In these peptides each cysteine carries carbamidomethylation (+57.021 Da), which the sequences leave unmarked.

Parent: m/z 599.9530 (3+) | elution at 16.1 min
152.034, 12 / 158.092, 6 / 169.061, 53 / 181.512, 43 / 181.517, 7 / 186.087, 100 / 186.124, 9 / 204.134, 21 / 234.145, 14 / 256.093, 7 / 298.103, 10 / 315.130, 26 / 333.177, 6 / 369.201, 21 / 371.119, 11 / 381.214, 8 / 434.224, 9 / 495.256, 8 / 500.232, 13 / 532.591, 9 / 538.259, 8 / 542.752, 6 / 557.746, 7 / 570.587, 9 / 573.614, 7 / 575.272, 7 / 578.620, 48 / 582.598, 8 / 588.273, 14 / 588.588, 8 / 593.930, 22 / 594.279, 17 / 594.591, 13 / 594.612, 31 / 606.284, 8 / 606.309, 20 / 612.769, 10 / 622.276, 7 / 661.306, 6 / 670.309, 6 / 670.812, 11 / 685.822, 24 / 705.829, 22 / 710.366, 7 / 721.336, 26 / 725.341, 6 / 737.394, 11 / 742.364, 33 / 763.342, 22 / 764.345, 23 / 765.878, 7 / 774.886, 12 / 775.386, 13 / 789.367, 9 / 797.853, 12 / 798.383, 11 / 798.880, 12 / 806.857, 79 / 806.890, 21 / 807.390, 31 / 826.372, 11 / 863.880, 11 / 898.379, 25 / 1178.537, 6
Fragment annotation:
- y2, 234.145
- y3, 381.214
- y4, 495.256
- y6, 737.394
- y6²⁺, 369.201
- y8²⁺, 500.232
- y9²⁺, 557.746
- y11²⁺, 685.822
- y12²⁺, 742.364
- y13²⁺, 806.890
- y13³⁺, 538.259
- b2, 186.087
- b3, 315.130
- b14²⁺, 826.372
- y10-CH4SO, 1178.537
- y10-H2O²⁺, 612.769
- y12-CH4SO²⁺, 710.366
- y13-CH4SO²⁺, 774.886
- b2-NH3, 169.061
- b3-NH3, 298.103
- a2, 158.092
- prec-CH4SO³⁺, 578.620
- prec-NH3³⁺, 594.279
- prec-NH3³⁺ 13C, 594.612
- y13-CH4SO²⁺ 13C, 775.386
- y13²⁺ 13C, 807.390
Possible peptides:
1. GQELKQDM[Oxidation]DNKNFSK | 99%
Molecular formula: C74H120N22O28S
Theoretical neutral mass: 1796.8363 Da
Backbone bonds with an ion: 10 of 14
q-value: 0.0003
Source protein: Flagellar associated protein (CHLRE_02g147050v5, A0A2K3E3N1)
Residues: 26-40
Taxon: Chlamydomonas reinhardtii
Stretches of unproven order: G1-Q2, K5-Q6, M8-D9, N10-K11

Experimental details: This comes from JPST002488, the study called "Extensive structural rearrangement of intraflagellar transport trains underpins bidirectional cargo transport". organism=Chlamydomonas reinhardtii. Sample details: strain: CC-4422 (dhc1b-3, mt+); genotype: dhc1b-3 temperature-sensitive dynein-2 heavy chain mutant; material: cilia; treatment: 34 °C for 10 hours, in situ DSSO cross-linking; medium: Tris-acetate-phosphate (TAP); extract: DSSO cross-linked peptides, size exclusion chromatography fraction; fraction: SEC B12. Protease: trypsin. Instrument: Orbitrap Eclipse.